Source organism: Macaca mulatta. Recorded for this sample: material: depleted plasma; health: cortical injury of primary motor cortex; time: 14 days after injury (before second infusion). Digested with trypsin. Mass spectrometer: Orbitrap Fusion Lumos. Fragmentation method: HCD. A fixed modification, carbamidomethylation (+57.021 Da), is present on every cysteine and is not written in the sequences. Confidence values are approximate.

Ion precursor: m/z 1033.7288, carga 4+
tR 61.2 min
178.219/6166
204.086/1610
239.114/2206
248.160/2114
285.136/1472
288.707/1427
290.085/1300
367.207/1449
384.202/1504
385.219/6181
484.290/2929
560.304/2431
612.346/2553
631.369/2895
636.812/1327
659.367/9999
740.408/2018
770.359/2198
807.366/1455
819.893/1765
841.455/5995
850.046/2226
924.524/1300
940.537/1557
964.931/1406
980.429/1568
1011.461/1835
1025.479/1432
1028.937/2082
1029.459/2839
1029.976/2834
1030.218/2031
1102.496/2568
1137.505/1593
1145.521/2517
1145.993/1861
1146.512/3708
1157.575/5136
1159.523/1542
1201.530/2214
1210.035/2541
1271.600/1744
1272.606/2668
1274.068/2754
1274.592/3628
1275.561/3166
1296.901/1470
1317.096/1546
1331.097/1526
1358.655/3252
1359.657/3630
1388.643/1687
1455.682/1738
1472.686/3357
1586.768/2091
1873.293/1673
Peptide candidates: {"KFFHVPNCDKHEVCEEFSQQLNSNGCVTQQVHTK": 0.99}
Mods: only the fixed ones | Molecular formula: C176H267N53O57S3 | Monoisotopic mass: 4130.8786 Da | Explained intensity: 69% | Backbone bonds with an ion: 23 of 33 | Order taken from the database: K1-F2, F3-H4, P6-D9, K10-E12, C14-E16, T33-K34
What each peak is:
239.11: int HT
248.16: y_2+
285.14: int FH
367.21: y_3-H2O+
384.20: int FHV
385.22: y_3+
484.29: y_4+
560.30: b_4+
612.35: y_5+
631.37: a_5+
659.37: b_5+
740.41: y_6+
770.36: b_12++
819.89: b_13++
841.46: y_7+
940.54: y_8+
964.93: y_32++++
1011.46: b_25+++
1028.94: b_16++
1029.46: precursor-NH3++++
1029.98: y_18-NH3++
1102.50: b_17++
1137.51: b_18-NH3++
1145.52: b_9+
1145.99: b_18++
1157.58: y_10+
1201.53: b_19-NH3++
1210.04: b_19++
1271.60: y_11+
1272.61: y_11+ 13C
1274.07: b_20++
1358.66: y_12+
1359.66: y_12+ 13C
1455.68: y_13-NH3+
1472.69: y_13+